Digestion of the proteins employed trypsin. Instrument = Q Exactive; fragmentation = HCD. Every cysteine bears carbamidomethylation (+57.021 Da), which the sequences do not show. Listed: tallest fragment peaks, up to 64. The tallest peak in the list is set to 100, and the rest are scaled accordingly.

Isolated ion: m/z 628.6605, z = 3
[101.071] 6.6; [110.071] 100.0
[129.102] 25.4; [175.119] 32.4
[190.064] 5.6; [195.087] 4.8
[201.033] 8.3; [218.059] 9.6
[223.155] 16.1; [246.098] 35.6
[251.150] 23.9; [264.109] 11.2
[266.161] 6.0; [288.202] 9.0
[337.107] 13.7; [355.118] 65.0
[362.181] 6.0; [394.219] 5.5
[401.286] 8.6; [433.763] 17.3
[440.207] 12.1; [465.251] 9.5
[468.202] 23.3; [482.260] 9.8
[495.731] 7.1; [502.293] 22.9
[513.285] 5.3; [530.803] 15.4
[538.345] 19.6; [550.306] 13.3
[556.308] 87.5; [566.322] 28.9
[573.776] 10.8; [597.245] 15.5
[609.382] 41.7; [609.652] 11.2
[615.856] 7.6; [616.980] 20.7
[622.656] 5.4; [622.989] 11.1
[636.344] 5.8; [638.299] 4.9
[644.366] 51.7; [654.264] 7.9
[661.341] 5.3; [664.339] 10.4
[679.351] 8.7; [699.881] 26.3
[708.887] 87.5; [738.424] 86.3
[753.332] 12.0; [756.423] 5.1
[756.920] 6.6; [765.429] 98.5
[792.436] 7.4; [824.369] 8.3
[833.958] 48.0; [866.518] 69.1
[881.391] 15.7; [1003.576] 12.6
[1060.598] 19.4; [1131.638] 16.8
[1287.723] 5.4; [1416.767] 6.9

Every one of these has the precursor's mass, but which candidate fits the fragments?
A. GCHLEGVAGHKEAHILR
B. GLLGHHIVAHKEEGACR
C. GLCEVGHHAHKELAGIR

Best fit: A

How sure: very strong, 99%
Fragment ions: 110.071: immonium H, 765.429: y14++, 556.308: y15+++, 708.887: y13++, 738.424: y6, 866.518: y7, 355.118: b3, 644.366: y12++, 833.958: y15++, 609.382: y5, 175.119: y1, 566.322: y10++, 699.881: y13-H2O++, 251.150: internal HL, 468.202: b4, 502.293: y8++, 538.345: y4, 1060.598: y9, 433.763: y7++, 1131.638: y10, 223.155: internal HL-CO, 881.391: b9, 597.245: b5, 530.803: y9++, 337.107: b3-H2O, 1003.576: y8, 440.207: a4, 753.332: b7, 609.652: y16+++, 622.989: p-NH3+++, 573.776: b11++, 218.059: b2, 288.202: y2, 401.286: y3, 824.369: b8, 654.264: b6, 615.856: y11++, 1416.767: y13, 756.920: y14-NH3++, 266.161: internal HK, 190.064: a2, 394.219: internal AGHK, 622.656: p-H2O+++, 1287.723: y12, 756.423: y14-H2O++, 638.299: b12++, 195.087: internal GH